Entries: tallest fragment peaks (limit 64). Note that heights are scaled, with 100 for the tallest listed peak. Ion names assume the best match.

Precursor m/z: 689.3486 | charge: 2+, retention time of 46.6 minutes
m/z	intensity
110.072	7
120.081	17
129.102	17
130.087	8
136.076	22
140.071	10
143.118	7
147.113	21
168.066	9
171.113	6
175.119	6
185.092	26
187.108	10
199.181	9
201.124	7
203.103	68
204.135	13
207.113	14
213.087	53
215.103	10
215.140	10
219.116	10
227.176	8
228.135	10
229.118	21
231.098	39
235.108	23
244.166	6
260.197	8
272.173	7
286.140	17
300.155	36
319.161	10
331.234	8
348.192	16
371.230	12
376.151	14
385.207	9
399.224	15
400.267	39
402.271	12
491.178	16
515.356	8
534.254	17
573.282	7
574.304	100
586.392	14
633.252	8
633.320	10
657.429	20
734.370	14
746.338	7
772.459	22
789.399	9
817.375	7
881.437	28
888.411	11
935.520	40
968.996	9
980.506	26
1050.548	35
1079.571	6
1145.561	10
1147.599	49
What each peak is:
- 574.304: y11++
- 203.103: a2
- 213.087: b2-H2O
- 1147.599: y11
- 935.520: y9
- 231.098: b2
- 300.155: a3
- 1050.548: y10
- 136.076: imm. Y
- 772.459: y8
- 147.113: y1
- 657.429: y7
- 129.102: y1-H2O
- 491.178: internal-PDYD
- 376.151: internal-PDY
- 586.392: y6
- 402.271: y4
- 260.197: y2
- 515.356: y5
- 130.087: y1-NH3
- 633.252: internal-PDYDAA
- 331.234: y3
ID: TEPDYDAALAALK (near certain, 99%)
Theoretical neutral mass: 1376.6824 Da; Matched intensity: 54%; Bond coverage: 11 of 12; From protein: Thiol peroxidase (tpx, Q0K6X1); Protein's organism: Cupriavidus necator; Precursor neutral mass: 1376.683 Da; Stretches of unproven order: T1-E2

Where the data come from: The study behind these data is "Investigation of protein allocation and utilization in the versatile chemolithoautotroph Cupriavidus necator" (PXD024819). Organism of origin: Cupriavidus necator H16. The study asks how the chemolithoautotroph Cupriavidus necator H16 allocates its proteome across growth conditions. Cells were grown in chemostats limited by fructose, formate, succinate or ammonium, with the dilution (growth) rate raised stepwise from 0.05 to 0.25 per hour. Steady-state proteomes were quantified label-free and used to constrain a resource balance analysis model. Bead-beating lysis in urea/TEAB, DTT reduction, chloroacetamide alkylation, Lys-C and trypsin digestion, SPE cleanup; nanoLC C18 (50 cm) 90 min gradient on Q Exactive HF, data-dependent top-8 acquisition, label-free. Experimental condition: strain: H16 (DSM 428); genome: GCA_000009285.2; material: whole cells; setting: chemostat steady state; medium: minimal medium, ammonium limitation (fructose carbon source); dilution rate: 0.25 per hour. Proteolytic enzyme: trypsin. The peptide ions were fragmented by HCD; the mass spectrometer was Q Exactive HF.